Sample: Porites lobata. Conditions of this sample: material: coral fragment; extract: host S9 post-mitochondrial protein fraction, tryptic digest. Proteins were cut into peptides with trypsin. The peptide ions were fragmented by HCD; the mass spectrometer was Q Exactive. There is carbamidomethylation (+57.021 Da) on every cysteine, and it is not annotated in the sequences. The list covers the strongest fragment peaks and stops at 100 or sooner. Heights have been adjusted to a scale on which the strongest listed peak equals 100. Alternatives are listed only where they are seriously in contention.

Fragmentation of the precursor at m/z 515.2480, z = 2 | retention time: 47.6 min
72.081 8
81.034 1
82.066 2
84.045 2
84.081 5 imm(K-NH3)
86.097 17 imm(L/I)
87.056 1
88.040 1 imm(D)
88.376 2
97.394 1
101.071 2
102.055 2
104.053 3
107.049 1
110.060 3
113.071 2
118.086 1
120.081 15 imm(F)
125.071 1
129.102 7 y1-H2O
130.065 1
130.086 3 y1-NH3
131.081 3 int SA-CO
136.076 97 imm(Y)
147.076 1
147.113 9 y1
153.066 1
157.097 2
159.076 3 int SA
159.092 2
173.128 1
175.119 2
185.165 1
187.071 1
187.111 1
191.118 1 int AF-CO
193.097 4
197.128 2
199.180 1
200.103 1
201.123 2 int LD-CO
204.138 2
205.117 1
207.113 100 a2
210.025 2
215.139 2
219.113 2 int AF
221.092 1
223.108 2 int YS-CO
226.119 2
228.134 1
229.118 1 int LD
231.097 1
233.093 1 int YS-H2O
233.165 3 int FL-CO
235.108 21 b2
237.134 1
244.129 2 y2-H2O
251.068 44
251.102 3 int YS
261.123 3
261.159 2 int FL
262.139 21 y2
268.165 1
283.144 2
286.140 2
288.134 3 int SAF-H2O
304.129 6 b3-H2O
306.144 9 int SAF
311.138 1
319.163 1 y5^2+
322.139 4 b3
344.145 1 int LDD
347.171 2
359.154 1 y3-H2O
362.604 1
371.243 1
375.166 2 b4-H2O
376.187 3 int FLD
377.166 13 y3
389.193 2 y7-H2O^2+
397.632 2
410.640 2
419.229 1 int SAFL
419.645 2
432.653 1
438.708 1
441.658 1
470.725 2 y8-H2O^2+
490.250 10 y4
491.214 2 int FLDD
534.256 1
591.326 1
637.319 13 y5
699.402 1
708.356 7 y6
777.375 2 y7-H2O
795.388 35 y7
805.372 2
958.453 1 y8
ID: AYSAFLDDK
Match probability: 99%
Other candidates: -
Modifications: none
Chemical formula: C47H68N10O16
Precursor error: -0.0 ppm
Protein: Failed axon connections protein (PLOB_00025530, A0ABN8NQE3)
Position in protein: 235-243